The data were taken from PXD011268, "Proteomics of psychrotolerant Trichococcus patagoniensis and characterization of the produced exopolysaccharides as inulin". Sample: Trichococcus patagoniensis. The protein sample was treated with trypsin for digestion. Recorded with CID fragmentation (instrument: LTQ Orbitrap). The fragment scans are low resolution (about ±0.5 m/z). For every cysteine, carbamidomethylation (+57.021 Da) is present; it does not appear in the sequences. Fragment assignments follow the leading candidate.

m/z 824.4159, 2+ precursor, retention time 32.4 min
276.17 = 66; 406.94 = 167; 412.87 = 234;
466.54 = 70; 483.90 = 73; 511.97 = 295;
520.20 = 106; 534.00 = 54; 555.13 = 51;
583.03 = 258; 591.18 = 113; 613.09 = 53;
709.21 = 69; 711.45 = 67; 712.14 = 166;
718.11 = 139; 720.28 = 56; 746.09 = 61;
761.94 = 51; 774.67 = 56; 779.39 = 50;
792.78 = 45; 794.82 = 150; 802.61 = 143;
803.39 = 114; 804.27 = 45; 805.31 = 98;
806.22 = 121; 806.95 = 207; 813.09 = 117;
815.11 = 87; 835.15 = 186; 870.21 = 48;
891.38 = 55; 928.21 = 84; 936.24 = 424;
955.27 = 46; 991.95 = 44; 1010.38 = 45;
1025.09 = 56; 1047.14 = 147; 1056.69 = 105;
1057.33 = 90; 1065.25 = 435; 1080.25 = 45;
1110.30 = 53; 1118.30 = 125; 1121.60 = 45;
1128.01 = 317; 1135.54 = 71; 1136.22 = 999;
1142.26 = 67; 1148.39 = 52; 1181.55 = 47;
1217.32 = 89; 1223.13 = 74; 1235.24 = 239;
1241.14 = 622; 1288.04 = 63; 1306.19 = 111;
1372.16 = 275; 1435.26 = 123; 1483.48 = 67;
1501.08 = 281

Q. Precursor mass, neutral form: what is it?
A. 1646.817 Da, which is the difference m/z − 1.00728 multiplied by 2.

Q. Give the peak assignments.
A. 406.94 (y3 +MEK), 520.20 (y4 +L), 591.18 (y5 +A), 720.28 (y6 +E), 835.15 (y7 +D), 936.24 (y8 +T), 1065.25 (y9 +E), 1136.22 (y10 +A), 1235.24 (y11 +V), 1306.19 (y12 +A), 1435.26 (y13 +E), 718.11 (y13^2), 412.87 (b4), 511.97 (b5 +V), 583.03 (b6 +A), 712.14 (b7 +E), 813.09 (b8 +T), 928.21 (b9 +D), 1057.33 (b10 +E), 1241.14 (b12 +AL), 1047.14 (y9-H2O), 1118.30 (y10-H2O), 1217.32 (y11-H2O), 1110.30 (b11-H2O), 1483.48 (b14-H2O), 483.90 (a5), 555.13 (a6), 815.11 (prec-H2O^2)

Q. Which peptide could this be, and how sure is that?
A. {"LVEAVAETDEALMEK": "confident"}

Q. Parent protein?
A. Elongation factor G (fusA, A0A2T5IP98), residues 215 to 229.

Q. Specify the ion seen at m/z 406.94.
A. The peak at m/z 406.94 is y3: the last 3 residues (MEK), charge 1+.

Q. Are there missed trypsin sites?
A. No missed sites.